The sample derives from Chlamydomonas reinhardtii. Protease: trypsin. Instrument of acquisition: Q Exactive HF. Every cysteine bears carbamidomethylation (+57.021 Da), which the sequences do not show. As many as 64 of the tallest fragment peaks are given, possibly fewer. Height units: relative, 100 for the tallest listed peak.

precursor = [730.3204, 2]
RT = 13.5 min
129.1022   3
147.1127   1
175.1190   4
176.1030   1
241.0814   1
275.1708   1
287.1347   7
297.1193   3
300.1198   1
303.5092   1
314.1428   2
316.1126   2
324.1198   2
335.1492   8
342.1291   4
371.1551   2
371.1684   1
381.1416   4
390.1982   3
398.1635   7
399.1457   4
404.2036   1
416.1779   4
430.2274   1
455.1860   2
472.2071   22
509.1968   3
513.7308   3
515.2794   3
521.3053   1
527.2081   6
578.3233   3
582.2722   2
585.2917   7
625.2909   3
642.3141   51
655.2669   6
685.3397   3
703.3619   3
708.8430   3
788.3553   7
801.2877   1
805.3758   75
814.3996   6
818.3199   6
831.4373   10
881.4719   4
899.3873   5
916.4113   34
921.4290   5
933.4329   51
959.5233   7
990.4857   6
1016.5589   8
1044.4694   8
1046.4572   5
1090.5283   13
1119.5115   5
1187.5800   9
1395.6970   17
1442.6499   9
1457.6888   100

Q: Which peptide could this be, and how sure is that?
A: (pyro)-QETGQQYGLHCR (very strong)

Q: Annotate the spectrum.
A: 805.3758: y6 | 642.3141: y5 | 933.4329: y7 | 916.4113: y7-NH3 | 472.2071: y3 | 335.1492: y2 | 1044.4694: y8-NH3 | 585.2917: y4 | 287.1347: int TGQ | 788.3553: y6-NH3 | 527.2081: b5 | 655.2669: b6 | 416.1779: int ETGQ | 342.1291: b3 | 175.1190: y1 | 381.1416: b4-H2O | 399.1457: b4 | 509.1968: b5-H2O | 625.2909: y5-NH3 | 324.1198: b3-H2O | 371.1551: a4 | 455.1860: y3-NH3 | 314.1428: int GQQ | 241.0814: b2

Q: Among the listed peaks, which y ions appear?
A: y1, y2, y3, y4, y5, y6 and y7.

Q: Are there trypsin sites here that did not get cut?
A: No.

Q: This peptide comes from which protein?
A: Prolyl endopeptidase (CHLRE_17g697650v5, A0A2K3CNQ9), residues 193 to 204.